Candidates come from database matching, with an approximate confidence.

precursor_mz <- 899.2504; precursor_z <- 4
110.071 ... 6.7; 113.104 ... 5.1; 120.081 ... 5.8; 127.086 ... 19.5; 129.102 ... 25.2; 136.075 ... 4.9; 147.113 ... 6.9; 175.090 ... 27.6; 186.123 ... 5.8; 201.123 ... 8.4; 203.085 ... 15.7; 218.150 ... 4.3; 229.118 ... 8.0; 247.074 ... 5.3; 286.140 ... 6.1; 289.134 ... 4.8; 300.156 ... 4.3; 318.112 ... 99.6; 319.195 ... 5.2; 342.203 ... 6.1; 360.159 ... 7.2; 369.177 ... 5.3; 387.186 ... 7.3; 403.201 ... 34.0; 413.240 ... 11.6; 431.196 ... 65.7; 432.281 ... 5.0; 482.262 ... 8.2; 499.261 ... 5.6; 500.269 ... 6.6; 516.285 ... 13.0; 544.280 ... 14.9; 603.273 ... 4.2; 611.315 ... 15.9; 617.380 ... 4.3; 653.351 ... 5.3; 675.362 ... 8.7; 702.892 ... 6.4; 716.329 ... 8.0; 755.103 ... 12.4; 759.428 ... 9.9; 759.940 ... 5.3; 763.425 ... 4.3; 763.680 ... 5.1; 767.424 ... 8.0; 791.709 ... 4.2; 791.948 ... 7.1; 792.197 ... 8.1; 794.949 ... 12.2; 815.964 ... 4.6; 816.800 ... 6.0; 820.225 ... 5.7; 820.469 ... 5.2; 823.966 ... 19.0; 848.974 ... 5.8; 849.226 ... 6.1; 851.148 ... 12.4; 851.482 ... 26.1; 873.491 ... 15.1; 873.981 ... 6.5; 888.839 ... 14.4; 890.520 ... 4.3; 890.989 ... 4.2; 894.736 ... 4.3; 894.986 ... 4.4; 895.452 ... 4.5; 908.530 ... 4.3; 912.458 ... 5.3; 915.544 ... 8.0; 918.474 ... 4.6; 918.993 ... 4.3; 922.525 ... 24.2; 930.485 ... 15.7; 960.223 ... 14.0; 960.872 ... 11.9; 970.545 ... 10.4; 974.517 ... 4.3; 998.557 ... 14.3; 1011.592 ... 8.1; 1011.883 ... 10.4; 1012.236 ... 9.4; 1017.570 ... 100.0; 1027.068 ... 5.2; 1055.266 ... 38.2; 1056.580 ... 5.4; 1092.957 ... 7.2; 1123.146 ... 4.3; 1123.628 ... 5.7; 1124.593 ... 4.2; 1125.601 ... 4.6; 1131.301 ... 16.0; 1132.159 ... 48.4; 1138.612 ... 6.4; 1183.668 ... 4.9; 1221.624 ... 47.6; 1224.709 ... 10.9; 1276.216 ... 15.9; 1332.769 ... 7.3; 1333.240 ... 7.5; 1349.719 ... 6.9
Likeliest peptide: AMDLIGDLTLCGKPILGHVIAIKPGHGPNTELTAK (prob. 99%)
Modifications: none | Intensity explained: 77% | Bonds covered: 24 of 34 | Observed mass: 3592.972 Da | Stretches of unproven order: A1-M2, G12-K13, P14-I15, G17-H18, A21-I22, P24-H26, G27-T30
Peaks accounted for: y30^3 = 1017.570 | b3 = 318.112 | b4 = 431.196 | y22^2 = 1132.159 | y12 = 1221.624 | y31^3 = 1055.266 | a4 = 403.201 | a2 = 175.090 | y25^3 isotope = 851.482 | y1-H2O = 129.102 | y27^3 = 922.525 | y16^2 = 823.966 | y33^3 = 1131.301 | y12^2 = 611.315 | y25^2 = 1276.216 | b2 = 203.085 | y9 = 930.485 | y17^2 = 873.491 | b5 = 544.280 | b26^3 = 888.839 | y29^3 = 998.557 | y28^3 = 960.223 | a5 = 516.285 | y22^3 = 755.103 | y25^3 = 851.148 | y24^2 = 1224.709 | y19^2 = 970.545 | b30^3 = 1011.883 | y13^2 = 675.362 | y2-NH3 = 201.123 | b7 = 716.329 | y15^2 = 767.424 | internal DL = 229.118 | y26^2 = 1332.769 | internal GDLT = 387.186 | y32^3 = 1092.957 | internal MDL = 360.159 | y13 = 1349.719 | y1 = 147.113 | imm. H = 110.071 | internal IGD = 286.140 | internal DLI = 342.203 | y24^3 = 816.800 | internal GK = 186.123 | y22-NH3^2 = 1123.628 | internal MD = 247.074 | b9-H2O = 912.458 | y3 = 319.195 | y20^2 = 1027.068 | y4 = 432.281 | internal CGK = 289.134 | prec-NH3^4 = 894.986 | y2 = 218.150 | internal PILGHV = 617.380 | b22^2 = 1123.146 | b19^2 = 974.517 | prec-H2O^4 = 894.736

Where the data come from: The sample comes from Akkermansia muciniphila ATCC BAA-835. The sample: strain: MucT (ATCC BAA-835); material: cells; medium: basal medium; treatment: vehicle control; time: 21 h. enzyme=trypsin. How were the spectra acquired? On Orbitrap Exploris 480, using HCD.